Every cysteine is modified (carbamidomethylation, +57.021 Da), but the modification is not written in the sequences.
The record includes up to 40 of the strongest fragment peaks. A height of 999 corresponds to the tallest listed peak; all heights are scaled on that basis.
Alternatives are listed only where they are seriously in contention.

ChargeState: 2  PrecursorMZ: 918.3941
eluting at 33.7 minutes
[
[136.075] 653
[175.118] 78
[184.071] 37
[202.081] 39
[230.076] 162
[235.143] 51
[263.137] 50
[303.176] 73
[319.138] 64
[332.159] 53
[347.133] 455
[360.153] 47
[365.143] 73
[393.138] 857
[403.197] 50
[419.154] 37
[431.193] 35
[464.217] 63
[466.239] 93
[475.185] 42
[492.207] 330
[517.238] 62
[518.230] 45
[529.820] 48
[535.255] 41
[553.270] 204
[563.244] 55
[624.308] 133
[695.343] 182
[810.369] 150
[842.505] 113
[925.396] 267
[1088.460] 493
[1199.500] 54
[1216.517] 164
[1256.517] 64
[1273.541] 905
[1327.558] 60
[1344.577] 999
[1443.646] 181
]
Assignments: 136.075 = immonium Y; 175.118 = y1; 202.081 = a2; 230.076 = b2; 235.143 = int YV-CO; 263.137 = int YV; 303.176 = y2; 365.143 = a3; 393.138 = b3; 466.239 = y3; 475.185 = b4-NH3; 492.207 = b4; 535.255 = y4-H2O; 553.270 = y4; 563.244 = b5; 624.308 = y5; 695.343 = y6; 810.369 = y7; 925.396 = y8; 1088.460 = y9; 1199.500 = y10-NH3; 1216.517 = y10; 1256.517 = y11-NH3; 1273.541 = y11; 1327.558 = y12-NH3; 1344.577 = y12; 1443.646 = y13
Best hit: (+27.99)-NSYVAGQYDDAASYQR
Estimated confidence: 0.50
Other possibilities: NS(+27.99)YVAGQYDDAASYQR (0.35)
Protein match: Glucose-6-phosphate 1-dehydrogenase (G6PD, P11413); Location: 105-120; Organism: Homo sapiens

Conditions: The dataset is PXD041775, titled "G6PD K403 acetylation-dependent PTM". In terms of species, the sample is from Homo sapiens. Experimental condition: strain: HEK293T; material: immunoprecipitated Flag-tagged G6PD (gel band); extract: anti-Flag immunoprecipitation, in-gel tryptic digest. enzyme=trypsin. Which instrument and fragmentation? Q Exactive and HCD.